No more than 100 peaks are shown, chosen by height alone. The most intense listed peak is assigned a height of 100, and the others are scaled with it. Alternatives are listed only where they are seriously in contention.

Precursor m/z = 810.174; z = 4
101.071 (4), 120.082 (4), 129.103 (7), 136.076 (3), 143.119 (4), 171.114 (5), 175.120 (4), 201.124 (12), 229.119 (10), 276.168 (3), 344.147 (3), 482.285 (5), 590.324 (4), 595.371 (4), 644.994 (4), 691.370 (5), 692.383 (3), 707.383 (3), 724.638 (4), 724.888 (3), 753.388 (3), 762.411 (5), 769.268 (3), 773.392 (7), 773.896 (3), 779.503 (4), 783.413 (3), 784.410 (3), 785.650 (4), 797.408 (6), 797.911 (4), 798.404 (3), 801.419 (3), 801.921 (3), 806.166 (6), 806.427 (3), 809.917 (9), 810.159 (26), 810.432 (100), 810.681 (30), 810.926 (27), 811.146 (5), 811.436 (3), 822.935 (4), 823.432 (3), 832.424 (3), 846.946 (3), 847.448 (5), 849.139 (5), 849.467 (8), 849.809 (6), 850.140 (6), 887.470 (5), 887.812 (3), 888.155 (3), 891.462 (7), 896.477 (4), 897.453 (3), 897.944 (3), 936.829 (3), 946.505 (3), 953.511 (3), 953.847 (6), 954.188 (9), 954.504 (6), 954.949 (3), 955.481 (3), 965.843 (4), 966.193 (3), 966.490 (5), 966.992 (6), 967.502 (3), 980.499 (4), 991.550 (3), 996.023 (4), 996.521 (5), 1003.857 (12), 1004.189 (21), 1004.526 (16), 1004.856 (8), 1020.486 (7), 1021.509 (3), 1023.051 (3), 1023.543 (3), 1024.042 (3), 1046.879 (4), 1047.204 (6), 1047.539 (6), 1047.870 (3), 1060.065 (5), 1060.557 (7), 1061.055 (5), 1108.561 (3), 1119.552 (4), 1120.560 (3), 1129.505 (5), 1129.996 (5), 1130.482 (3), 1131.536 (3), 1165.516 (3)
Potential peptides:
1) VEDSFDPIRLGGIGHVVAQQVEEATGKETR (high)
Theoretical neutral mass: 3236.6426 Da
Intensity explained: 38%
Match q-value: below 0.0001
Source protein: ATP-dependent 6-phosphofructokinase (pfkA, A0A1M6DFJ2)
Residues: 255-284
Order not fixed by the main ion series: S4-F5, P7-H15, A18-Q19, G26-E28
Identified fragments:
- y28+++ isotope, 1004.189
- y28+++ 2nd isotope, 1004.526
- a2, 201.124
- y28+++, 1003.857
- b2, 229.119
- y24+++ isotope, 849.467
- y28+++ 3rd isotope, 1004.856
- y9, 1020.486
- y14++, 773.392
- y8, 891.462
- b20++ isotope, 1060.557
- y24+++ 2nd isotope, 849.809
- y24+++ 3rd isotope, 850.140
- b15++, 797.408
- y7, 762.411
- internal LG, 171.114
- y24+++, 849.139
- y19-NH3++, 996.521
- b16++ isotope, 847.448
- y6, 691.370
- y25+++, 887.470
- b20++ 2nd isotope, 1061.055
- b20++, 1060.065
- b15++ isotope, 797.911
- y29+++, 1046.879
- F immonium, 120.082
- y10, 1119.552
- internal LG-CO, 143.119
- y5, 590.324
- y15++, 822.935
- y1, 175.120
- b19++, 996.023
- b17++, 896.477
- Q immonium, 101.071
- y2, 276.168
- b16++, 846.946
- y25+++ isotope, 887.812
- y10 isotope, 1120.560
- y15++ isotope, 823.432
- b3, 344.147
- y14++ isotope, 773.896

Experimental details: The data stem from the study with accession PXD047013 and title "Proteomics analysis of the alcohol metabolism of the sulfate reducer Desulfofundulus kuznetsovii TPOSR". The sample originates from Desulfofundulus sp. TPOSR. Sample conditions: strain: TPOSR (DSM 110707); genome: GCF_011393055.1; material: cells; treatment: lactate (20 mM) as electron donor; time: mid-exponential phase. The proteins underwent trypsin digestion. Acquisition: HCD on Orbitrap Exploris 480.